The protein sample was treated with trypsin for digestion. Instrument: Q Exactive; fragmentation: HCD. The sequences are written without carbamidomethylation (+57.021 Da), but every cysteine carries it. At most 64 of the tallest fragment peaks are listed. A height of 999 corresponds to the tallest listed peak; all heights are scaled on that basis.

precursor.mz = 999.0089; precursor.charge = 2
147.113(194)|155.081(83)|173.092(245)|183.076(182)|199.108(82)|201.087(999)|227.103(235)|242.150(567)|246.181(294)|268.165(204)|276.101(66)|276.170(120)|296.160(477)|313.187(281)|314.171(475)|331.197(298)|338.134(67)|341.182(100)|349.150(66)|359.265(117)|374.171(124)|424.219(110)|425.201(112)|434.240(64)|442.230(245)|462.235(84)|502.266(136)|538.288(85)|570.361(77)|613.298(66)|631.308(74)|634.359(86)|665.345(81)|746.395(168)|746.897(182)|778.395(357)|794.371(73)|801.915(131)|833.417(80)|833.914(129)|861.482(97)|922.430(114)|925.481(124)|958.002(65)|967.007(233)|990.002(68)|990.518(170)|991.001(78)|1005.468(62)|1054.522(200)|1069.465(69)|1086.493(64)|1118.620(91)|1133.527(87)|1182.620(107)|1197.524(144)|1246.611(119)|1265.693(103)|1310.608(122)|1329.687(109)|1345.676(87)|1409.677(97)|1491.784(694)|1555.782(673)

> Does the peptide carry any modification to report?
Affirmative: oxidation on M12.

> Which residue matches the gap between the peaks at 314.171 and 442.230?
Between the peaks lies a gap of 128.059, matching glutamine (Q), for which the residue mass is 128.059.

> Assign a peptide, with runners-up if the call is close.
EALQPEFKEYQM[Oxidation]QIVK 99%

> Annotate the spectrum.
201.09 b2
1491.78 y12-64
1555.78 y12
242.15 int(LQ)
296.16 b3-18
314.17 b3
778.40 y12^2
246.18 y2
313.19 int(ALQ)
173.09 a2
442.23 b4
227.10 int(PE)
967.01 parent-64^2
1054.52 y8
147.11 y1
183.08 b2-18
746.90 y12-64^2 13C
990.52 y8-64
746.40 y12-64^2
502.27 int(PEFK)
833.91 y13-17^2
925.48 y7
374.17 int(PEF)
276.17 int(FK)
359.27 y3
425.20 b4-17
424.22 b4-18
1329.69 y10
1182.62 y9
1265.69 y10-64
861.48 y7-64
1118.62 y9-64
634.36 y5
199.11 int(PE-28)
665.35 y10^2
833.42 y13-18^2
570.36 y5-64
631.31 int(PEFKE)
794.37 int(PEFKEY)
990.00 parent-18^2
276.10 int(QM[Oxidation])

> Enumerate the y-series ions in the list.
y1, y2, y3, y5, y7, y8, y9, y10 and y12.